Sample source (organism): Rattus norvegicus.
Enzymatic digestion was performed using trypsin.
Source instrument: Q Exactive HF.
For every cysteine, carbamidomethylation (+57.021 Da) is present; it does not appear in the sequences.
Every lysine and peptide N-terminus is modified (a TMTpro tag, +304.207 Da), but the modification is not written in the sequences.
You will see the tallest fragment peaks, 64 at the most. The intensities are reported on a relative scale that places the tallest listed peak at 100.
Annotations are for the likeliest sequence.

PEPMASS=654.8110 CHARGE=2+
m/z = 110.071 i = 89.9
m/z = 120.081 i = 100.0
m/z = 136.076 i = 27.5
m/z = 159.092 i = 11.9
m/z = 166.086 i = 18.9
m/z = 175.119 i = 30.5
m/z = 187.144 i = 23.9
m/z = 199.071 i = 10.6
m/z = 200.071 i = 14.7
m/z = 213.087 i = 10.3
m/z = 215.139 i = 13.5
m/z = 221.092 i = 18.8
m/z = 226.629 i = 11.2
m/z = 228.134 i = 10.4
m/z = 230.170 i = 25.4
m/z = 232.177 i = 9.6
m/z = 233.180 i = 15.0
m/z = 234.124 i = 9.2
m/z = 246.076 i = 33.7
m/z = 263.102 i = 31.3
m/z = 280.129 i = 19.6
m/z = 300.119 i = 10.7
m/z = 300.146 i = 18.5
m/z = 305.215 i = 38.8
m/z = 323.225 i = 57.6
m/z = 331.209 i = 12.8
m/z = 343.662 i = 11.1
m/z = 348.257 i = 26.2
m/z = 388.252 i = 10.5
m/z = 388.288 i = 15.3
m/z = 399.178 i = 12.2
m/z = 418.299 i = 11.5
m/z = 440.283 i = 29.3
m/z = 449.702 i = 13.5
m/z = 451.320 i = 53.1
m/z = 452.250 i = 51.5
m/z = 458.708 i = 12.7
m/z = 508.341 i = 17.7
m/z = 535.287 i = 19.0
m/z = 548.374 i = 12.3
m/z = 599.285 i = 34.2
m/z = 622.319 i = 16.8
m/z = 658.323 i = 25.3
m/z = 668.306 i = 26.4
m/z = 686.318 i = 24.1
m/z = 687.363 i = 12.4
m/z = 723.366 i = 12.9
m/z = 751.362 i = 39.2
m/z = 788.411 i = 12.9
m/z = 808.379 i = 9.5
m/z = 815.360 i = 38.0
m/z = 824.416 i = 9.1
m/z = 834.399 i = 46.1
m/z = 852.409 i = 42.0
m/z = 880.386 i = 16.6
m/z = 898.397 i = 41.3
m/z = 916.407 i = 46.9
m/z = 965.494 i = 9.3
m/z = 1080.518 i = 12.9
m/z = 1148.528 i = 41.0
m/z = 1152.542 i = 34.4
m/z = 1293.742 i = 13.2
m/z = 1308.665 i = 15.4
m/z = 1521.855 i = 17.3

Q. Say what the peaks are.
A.
166.086	y1 +F
280.129	y2 +N
452.250	b1 +M[Oxidation]
599.285	b2 +M[Oxidation]
686.318	b3 +S
815.360	b4 +E
916.407	b5 +T
263.102	y2-NH3
535.287	b2-CH4SO
622.319	b3-CH4SO
668.306	b3-H2O
751.362	b4-CH4SO
852.409	b5-CH4SO
898.397	b5-H2O
965.494	b6-CH4SO
658.323	a3
120.081	imm F
305.215	cleaved tag

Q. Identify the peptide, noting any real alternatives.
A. M[Oxidation]M[Oxidation]SETLNF (0.99)

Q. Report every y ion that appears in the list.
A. y1 and y2.

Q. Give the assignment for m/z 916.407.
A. The ion observed at m/z 916.407 is b5. It represents the first 5 residues (MMSET), charge 1+.

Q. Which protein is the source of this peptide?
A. Carboxypeptidase E (Cpe, P15087), residues 469 to 476.